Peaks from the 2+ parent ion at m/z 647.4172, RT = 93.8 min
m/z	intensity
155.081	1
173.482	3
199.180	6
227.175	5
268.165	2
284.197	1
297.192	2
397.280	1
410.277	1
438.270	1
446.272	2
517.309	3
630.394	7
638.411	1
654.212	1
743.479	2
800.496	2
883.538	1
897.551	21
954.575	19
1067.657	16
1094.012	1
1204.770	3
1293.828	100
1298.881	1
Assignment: LLLGPGLLATVRA
Conf.: 99%
Calculated monoisotopic mass: 1292.8180 Da
Precursor error: +1.4 ppm
Bond coverage: 9 of 12
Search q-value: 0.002
Source protein: Proenkephalin-A (PENK, P01210)
Protein positions: 12-24
Protein's organism: Homo sapiens
Stretches of unproven order: T10-R12
Explained peaks:
155.08 GP internal
199.18 a2
227.18 b2
268.17 LGP internal
284.20 LLG internal
397.28 b4
446.27 y4
517.31 y5
630.39 y6
638.41 prec-H2O++
743.48 y7
800.50 y8
897.55 y9
954.58 y10
1067.66 y11
1204.77 b12
1293.83 prec

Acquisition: The analysed material came from Homo sapiens. Conditions of this sample: run type: fraction series; strain: SK-N-MC expressing HLA-A*02:01; material: cells; health: Ewing sarcoma; treatment: untreated; extract: HLA class I peptides (bb7.2 immunoprecipitation); fraction: 3. No protease was added before measurement. Acquisition was done on Orbitrap Fusion.